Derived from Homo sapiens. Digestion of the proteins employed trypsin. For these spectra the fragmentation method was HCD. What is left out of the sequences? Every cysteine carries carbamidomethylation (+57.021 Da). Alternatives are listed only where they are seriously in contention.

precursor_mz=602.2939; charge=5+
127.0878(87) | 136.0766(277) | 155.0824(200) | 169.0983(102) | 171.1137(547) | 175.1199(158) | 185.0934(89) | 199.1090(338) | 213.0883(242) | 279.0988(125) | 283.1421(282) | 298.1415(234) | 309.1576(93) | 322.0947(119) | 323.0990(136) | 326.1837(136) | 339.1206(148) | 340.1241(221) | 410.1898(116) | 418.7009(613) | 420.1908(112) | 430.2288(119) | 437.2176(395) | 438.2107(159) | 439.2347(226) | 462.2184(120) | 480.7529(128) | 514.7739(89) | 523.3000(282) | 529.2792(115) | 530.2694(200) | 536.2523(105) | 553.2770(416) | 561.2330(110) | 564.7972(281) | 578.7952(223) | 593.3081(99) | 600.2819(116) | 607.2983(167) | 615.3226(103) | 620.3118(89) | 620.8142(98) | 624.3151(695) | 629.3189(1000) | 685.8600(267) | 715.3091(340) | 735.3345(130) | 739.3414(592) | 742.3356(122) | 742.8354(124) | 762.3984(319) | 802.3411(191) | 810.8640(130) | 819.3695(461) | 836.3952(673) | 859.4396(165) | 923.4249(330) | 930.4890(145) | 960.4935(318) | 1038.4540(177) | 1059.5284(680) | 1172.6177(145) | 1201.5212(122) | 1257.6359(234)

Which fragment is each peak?
127.0878: internal-PG-CO
136.0766: Y immonium
155.0824: internal-PG
169.0983: internal-PA
171.1137: a2
175.1199: y1
185.0934: internal-SP
199.1090: b2
213.0883: internal-DP
279.0988: internal-YD
283.1421: internal-PGQ
298.1415: internal-PAE
309.1576: internal-PGPG
410.1898: y7-NH3++
418.7009: y7++
437.2176: internal-PGPGQ
439.2347: y3
462.2184: y8++
480.7529: b9++
523.3000: b5
529.2792: b10++
536.2523: y4-NH3
553.2770: y4
561.2330: internal-PGQYD
564.7972: b11++
600.2819: internal-PGPGQY
620.3118: b12-H2O++
620.8142: b12-H2O++ 13C
624.3151: y5
629.3189: b12++
685.8600: b13++
739.3414: y6
742.3356: y13++
742.8354: y13++ 13C
810.8640: y15-NH3++
819.3695: y15++
836.3952: y7
923.4249: y8
960.4935: b9
1038.4540: y9
1201.5212: y10
1257.6359: b12

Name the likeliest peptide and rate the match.
TPPARPPQDPAEIPGPGQYDSPDANTYR
Match probability: 99%

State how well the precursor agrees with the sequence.
Theoretical m/z 602.2894; mass error +7.4 ppm.

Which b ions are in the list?
b2, b5, b9, b10, b11, b12 and b13.

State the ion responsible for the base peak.
That's b12++ at m/z 629.3189, in other words the first 12 residues (TPPARPPQDPAE), charge 2+.

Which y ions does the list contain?
y1, y3, y4, y5, y6, y7, y8, y9, y10, y13 and y15.